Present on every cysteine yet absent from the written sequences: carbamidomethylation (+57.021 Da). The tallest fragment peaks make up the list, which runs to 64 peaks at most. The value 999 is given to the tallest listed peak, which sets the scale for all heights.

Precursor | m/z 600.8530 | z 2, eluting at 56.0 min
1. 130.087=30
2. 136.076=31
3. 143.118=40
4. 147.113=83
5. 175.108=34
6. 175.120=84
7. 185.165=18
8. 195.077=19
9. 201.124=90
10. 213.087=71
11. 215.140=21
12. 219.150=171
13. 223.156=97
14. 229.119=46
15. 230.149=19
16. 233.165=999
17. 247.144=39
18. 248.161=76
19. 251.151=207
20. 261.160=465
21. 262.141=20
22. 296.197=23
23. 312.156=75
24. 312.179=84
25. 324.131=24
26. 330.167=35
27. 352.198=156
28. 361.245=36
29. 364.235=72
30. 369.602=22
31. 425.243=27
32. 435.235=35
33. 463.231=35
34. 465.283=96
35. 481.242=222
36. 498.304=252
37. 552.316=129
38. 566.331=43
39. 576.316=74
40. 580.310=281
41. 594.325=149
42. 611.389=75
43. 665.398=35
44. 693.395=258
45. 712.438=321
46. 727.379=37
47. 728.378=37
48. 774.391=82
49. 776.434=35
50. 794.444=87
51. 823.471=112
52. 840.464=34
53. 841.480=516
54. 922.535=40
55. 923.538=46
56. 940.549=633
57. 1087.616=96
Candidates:
1. LFVETLHITK (99%)
Calculated mass: 1199.6914 Da; Explained intensity: 74%; Protein: Titin (Ttn, A2ASS6); Organism: Mus musculus
Ion assignments:
m/z 130.09: y1-NH3
m/z 147.11: y1
m/z 201.12: int(VE-CO)
m/z 215.14: int(TL)
m/z 219.15: int(FV-CO)
m/z 223.16: int(LH-CO)
m/z 229.12: int(VE)
m/z 230.15: y2-H2O
m/z 233.17: a2
m/z 247.14: int(FV)
m/z 248.16: y2
m/z 251.15: int(LH)
m/z 261.16: b2
m/z 312.16: int(VET-H2O)
m/z 330.17: int(VET)
m/z 352.20: int(TLH)
m/z 361.25: y3
m/z 364.24: int(LHI)
m/z 465.28: int(TLHI)
m/z 481.24: int(ETLH)
m/z 498.30: y4
m/z 611.39: y5
m/z 712.44: y6
m/z 823.47: y7-H2O
m/z 840.46: b7
m/z 841.48: y7
m/z 922.54: y8-H2O
m/z 923.54: y8-H2O iso1
m/z 940.55: y8
m/z 1087.62: y9

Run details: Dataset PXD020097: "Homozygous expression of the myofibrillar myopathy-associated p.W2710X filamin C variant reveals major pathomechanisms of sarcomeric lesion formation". Material from Mus musculus was analysed. Experimental condition: material: soleus muscle fiber sarcoplasm, laser-microdissected; extract: tryptic digest. Proteins were proteolysed with trypsin. For these measurements the instrument was Q Exactive.